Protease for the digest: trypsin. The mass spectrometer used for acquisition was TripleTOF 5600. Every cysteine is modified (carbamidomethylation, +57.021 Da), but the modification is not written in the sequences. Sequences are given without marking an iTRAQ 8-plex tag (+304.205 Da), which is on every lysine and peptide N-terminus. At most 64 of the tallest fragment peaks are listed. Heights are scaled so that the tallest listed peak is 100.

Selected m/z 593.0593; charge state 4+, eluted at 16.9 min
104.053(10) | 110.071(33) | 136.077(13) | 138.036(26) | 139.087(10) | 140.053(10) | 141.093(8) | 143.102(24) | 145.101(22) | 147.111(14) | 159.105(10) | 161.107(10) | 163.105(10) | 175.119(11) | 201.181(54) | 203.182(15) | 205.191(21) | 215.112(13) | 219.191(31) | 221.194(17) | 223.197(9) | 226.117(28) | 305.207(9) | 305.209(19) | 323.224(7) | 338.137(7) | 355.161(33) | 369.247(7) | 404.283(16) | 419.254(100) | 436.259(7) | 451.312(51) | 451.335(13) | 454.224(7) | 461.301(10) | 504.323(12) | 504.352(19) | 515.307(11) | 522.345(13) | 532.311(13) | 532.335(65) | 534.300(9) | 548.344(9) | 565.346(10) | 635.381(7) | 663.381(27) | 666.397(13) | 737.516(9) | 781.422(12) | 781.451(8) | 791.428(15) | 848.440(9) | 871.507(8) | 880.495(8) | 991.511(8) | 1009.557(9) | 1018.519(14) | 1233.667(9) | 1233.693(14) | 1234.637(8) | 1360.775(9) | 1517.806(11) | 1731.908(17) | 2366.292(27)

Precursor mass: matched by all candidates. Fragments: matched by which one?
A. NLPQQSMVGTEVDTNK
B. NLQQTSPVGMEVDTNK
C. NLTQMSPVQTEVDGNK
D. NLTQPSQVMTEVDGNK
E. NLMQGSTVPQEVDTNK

E fits best. The matched b and y ions number 8 for A, 9 for B, 4 for C, 4 for D and 12 for E.

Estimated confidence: confident, 99%
Peak identities:
- 104.05: Imm-M
- 305.21: intact tag
- 355.16: internal PQE
- 419.25: b_1+
- 451.31: y_1+
- 454.22: internal VPQE
- 515.31: b_2-NH3+
- 532.34: b_2+
- 565.35: y_2+
- 635.38: a_3+
- 663.38: b_3+
- 666.40: y_3+
- 781.42: y_4+
- 791.43: b_4+
- 848.44: b_5+
- 880.50: y_5+
- 991.51: y_6-H2O+
- 1009.56: y_6+
- 1018.52: b_7-H2O+
- 1234.64: y_8+